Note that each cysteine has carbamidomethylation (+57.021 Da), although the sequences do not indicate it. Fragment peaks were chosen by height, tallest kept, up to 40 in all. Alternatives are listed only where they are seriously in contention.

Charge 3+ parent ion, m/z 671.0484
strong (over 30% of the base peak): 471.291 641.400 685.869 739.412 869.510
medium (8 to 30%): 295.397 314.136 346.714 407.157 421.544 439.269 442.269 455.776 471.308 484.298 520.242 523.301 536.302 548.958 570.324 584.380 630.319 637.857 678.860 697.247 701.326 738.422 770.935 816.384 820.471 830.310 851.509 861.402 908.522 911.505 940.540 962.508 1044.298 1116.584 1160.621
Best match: DKVVPAGALGYADLGIVPQK (confidence 0.99)
Molecular formula: C92H151N23O27
Theoretical neutral mass: 2010.1150 Da
Precursor mass error: +4.2 ppm
Intensity explained: 49%
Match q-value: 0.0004
Protein match: Putative NADH:ubiquinone oxidoreductase 39 kDa subunit (CHLRE_10g434450v5, Q6V506)
Species: Chlamydomonas reinhardtii
Residues whose order the peaks leave open: D1-V4, P5-A8, D13-L14, P18-K20
Fragment assignments: 407.157 [int. GYAD], 442.269 [b4], 471.291 [y4], 536.302 [b11++], 584.380 [y5], 641.400 [y6], 685.869 [b14++], 738.422 [b8], 770.935 [b16++], 820.471 [b17++], 851.509 [b9], 869.510 [y8], 908.522 [b10], 940.540 [y9], 1160.621 [y11]

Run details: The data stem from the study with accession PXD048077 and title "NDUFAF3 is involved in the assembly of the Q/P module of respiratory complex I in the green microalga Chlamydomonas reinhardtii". Sample organism: Chlamydomonas reinhardtii. The study asks how mitochondrial complex I, including the ferredoxin bridge and carbonic anhydrase domain, is assembled in Chlamydomonas reinhardtii, focusing on the assembly factor NDUFAF3. Mitochondria from a strain with C-terminally 3xFLAG-tagged NDUFAF3 were used for anti-FLAG immunoprecipitations, compared with wild-type mitochondria. Protein G immunoprecipitations with or without TYKY antibodies were also run, and interacting proteins were identified by mass spectrometry. Conditions of this sample: material: purified mitochondria; extract: immunoprecipitation eluate. Peptides were generated by digestion with trypsin. Run on Q Exactive.